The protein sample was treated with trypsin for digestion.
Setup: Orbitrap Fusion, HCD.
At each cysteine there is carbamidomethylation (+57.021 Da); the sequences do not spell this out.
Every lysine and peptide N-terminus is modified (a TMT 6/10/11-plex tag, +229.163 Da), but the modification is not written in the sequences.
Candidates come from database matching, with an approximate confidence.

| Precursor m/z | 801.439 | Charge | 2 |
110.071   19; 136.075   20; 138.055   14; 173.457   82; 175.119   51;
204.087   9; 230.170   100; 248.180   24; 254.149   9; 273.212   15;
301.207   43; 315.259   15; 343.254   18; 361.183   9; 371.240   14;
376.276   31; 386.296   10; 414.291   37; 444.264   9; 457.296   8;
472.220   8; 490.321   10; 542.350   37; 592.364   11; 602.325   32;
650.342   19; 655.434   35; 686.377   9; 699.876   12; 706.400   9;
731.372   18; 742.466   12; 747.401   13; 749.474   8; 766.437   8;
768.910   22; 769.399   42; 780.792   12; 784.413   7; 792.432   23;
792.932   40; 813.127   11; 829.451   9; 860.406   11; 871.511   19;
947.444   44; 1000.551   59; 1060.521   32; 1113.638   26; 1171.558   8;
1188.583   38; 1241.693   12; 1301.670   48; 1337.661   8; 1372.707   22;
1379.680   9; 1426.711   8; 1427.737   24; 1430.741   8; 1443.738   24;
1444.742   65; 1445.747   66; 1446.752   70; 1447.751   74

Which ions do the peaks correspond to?
- y1, 175.12
- y3, 361.18
- y5, 602.33
- y6, 731.37
- y7, 860.41
- y8, 947.44
- y9, 1060.52
- y10, 1188.58
- y11, 1301.67
- b1, 301.21
- b2, 414.29
- b3, 542.35
- b4, 655.43
- b5, 742.47
- b6, 871.51
- b7, 1000.55
- b8, 1113.64
- b9, 1241.69
- y4-NH3, 472.22
- y10-NH3, 1171.56
- a1, 273.21
- a2, 386.30
- p-H2O^2+, 792.43
- p-NH3^2+, 792.93
- whole tag, 230.17

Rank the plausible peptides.
ALQISEEIQGER
Confidence: 99%

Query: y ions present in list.
y1, y3, y5, y6, y7, y8, y9, y10 and y11.

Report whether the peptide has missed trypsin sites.
Zero.

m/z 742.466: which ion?
m/z 742.466 is labelled b5, which refers to the first 5 residues (ALQIS), charge 1+.

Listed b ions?
b1, b2, b3, b4, b5, b6, b7, b8 and b9.